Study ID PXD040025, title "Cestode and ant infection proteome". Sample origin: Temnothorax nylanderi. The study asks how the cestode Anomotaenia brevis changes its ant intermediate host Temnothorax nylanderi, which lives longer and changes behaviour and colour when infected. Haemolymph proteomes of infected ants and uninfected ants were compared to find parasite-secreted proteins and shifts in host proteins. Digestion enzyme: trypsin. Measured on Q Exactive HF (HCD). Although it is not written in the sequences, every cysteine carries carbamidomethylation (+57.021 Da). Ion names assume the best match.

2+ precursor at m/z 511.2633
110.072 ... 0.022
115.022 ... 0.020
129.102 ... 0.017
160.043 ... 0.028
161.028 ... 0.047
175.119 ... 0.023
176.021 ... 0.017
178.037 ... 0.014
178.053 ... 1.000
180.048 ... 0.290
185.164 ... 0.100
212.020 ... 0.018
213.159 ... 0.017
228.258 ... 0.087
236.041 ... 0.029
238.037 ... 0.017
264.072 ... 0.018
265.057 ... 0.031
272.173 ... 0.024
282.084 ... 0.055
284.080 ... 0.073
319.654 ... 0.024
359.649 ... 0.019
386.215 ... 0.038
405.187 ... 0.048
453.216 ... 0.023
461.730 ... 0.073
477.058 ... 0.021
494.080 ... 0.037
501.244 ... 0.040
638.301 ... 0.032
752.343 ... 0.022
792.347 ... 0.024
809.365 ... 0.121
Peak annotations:
y1 +R	175.119
y2 +P	272.173
y3 +N	386.215
y4 +D	501.244
y5 +H	638.301
y5++	319.654
y6 +N	752.343
y7 +G	809.365
y7++	405.187
y8++ +L	461.730
b2 +VL	213.159
y7-NH3	792.347
y8-NH3++	453.216
a2	185.164
H immonium	110.072
Possible peptides:
  VLGNHDNPR (0.99)
Formula: C42H68N16O14
Monoisotopic mass: 1020.5101 Da
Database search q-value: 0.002
Observed mass: 1020.512 Da
Peptide ends: one end was not made by the enzyme